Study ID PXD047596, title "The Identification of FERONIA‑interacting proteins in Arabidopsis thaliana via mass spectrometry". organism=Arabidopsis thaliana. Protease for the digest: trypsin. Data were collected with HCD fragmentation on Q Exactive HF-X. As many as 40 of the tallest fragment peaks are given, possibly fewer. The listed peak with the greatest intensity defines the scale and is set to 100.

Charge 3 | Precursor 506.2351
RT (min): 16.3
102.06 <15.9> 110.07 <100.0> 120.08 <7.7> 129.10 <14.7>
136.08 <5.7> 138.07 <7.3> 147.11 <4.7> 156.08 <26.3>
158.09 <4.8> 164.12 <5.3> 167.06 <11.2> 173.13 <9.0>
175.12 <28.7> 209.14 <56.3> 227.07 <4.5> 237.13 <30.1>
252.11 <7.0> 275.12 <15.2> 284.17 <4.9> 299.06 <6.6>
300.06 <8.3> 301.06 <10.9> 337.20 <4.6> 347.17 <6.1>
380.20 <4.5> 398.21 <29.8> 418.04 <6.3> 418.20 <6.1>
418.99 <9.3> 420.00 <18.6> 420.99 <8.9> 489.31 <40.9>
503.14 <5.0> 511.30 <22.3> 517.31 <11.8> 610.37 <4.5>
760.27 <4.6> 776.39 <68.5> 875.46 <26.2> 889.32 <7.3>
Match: EDEM(ox)KEEVIGGHK 90%
Modified residues: oxidation on M4 | Calculated monoisotopic mass: 1515.6875 Da | Bond coverage: 5 of 12 | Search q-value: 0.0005 | Residues whose order the peaks leave open: E1-E7
Fragment matches: 147.11 is y1, 284.17 is y2, 398.21 is y4, 511.30 is y5, 610.37 is y6, 129.10 is y1-H2O, 380.20 is y4-H2O, 227.07 is b2-H2O, 503.14 is b4-H2O, 760.27 is b6-H2O, 889.32 is b7-H2O, 102.06 is a1, 252.11 is int. GGH, 110.07 is imm H